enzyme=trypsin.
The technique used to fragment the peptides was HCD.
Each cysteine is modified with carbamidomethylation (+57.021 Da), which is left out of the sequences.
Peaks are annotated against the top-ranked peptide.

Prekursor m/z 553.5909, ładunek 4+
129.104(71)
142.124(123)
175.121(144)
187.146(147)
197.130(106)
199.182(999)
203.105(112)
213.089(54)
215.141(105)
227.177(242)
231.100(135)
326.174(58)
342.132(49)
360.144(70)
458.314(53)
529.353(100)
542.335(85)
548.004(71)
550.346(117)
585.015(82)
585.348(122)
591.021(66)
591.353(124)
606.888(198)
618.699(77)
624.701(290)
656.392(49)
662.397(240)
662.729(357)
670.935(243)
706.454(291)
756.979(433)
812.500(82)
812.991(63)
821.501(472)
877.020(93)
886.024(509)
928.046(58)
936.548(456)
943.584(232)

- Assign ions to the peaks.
  y1 (175.12) | internal IT-CO (187.15) | internal IT-H2O (197.13) | a2 (199.18) | internal TE-CO (203.11) | internal TE-H2O (213.09) | internal IT (215.14) | b2 (227.18) | internal TE (231.10) | internal TEE-H2O (342.13) | internal TEE (360.14) | y4 (458.31) | y5 (529.35) | y15+++ (548.00) | y10++ (550.35) | b16+++ (585.35) | y16+++ (591.02) | y16+++ isotope (591.35) | y11++ (606.89) | y17+++ (624.70) | y18+++ (662.40) | y18+++ isotope (662.73) | y12++ (670.94) | y13++ (706.45) | y14++ (756.98) | y15-H2O++ (812.50) | y15-NH3++ (812.99) | y15++ (821.50) | y16-H2O++ (877.02) | y16++ (886.02) | y17++ (936.55) | y9 (943.58)

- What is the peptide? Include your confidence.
  LIITEETAKIRPFAVAAVLR - 0.99

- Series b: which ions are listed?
  b2 and b16.

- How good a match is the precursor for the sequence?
  Theory gives m/z 553.5860; the error is then +8.8 ppm.

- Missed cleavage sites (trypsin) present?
  1, namely after K9.